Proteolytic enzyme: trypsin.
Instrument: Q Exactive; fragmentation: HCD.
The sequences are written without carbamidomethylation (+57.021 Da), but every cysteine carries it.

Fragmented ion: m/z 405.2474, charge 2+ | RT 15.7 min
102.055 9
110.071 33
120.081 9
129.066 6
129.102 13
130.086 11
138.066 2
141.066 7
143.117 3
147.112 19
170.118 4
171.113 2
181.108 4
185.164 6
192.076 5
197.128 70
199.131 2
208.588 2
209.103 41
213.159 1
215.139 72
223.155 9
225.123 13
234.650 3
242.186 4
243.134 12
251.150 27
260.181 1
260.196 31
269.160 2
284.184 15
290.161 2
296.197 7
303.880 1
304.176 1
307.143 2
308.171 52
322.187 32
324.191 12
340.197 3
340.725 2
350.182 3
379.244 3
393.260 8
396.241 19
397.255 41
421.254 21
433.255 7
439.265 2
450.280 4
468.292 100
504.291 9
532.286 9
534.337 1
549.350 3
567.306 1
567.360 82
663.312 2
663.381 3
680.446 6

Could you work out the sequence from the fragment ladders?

At charge 2+, a precursor m/z of 405.2474 gives a neutral mass of 808.480 Da.

From a start of water plus a proton (19.018), the y ions read from the C-terminal end:
y1 147.112: +128.094 = K
y2 260.196: +113.084 = L/I
y3 397.255: +137.059 = H
y4 468.292: +71.037 = A
y5 567.360: +99.068 = V
y6 680.446: +113.086 = L/I
From the final y ion to the whole peptide (MH+): 129.04 = E

b fragments, read from the N-terminus, starting with one proton (1.007):
b2 243.134: +242.127 = a gap (could be E + L/I, or K + N, in either order)
b 663.381: +420.247 = a stretch that the mass alone does not identify
What is left from the last b ion to MH+ less water: 128.10 = K

Match: ELVAHLK, calculated mass 808.481 Da. The ladders do not distinguish L from I.

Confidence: almost certain
Peak identities:
ion	m/z
y1	147.112
y2	260.196
y3	397.255
y4	468.292
y4^2	234.650
y5	567.360
y5^2	284.184
y6	680.446
y6^2	340.725
b2	243.134
b6	663.381
y1-18	129.102
y1-17	130.086
y2-18	242.186
y3-18	379.244
y4-18	450.280
b2-18	225.123
b3-18	324.191
b5-18	532.286
a1	102.055
a2	215.139
precursor-18^2	396.241
internal VA-28	143.117
internal VA	171.113
internal AH-28	181.108
internal LV-28	185.164
internal AH	209.103
internal LV	213.159
internal HL-28	223.155
internal HL	251.150
internal VAH	308.171
internal AHL	322.187
internal LVAH	421.254
immonium H	110.071